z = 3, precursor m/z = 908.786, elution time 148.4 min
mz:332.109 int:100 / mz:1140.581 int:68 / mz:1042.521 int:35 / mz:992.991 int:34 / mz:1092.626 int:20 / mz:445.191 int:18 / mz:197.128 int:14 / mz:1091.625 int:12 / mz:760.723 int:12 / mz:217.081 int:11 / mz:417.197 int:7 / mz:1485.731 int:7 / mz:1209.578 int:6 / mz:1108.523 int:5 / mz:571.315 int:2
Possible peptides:
1. TDDLPVVGSQNLYLTGHDEVHSISK [45%]
2. TDDLPVVGSQNLYLTGHDEVHSLSK [45%]
Measured neutral mass: 2723.336 Da
Labelled peaks, taking the likeliest candidate: 332.109 (b3), 1140.581 (y21++), 1042.521 (y19++), 992.991 (y18++), 445.191 (b4), 197.128 (int. PV), 217.081 (b2), 417.197 (a4), 1485.731 (y13), 1209.578 (y11), 1108.523 (y10), 571.315 (y5)

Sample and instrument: Source organism: Pseudomonas putida KT2440. Sample conditions: strain: PaW85 (KT2440 isogenic); material: whole cells; genotype: truA deletion; medium: M9 glucose + casamino acids; time: mid-log phase. For digestion, trypsin was used. These spectra were measured on LTQ Orbitrap XL.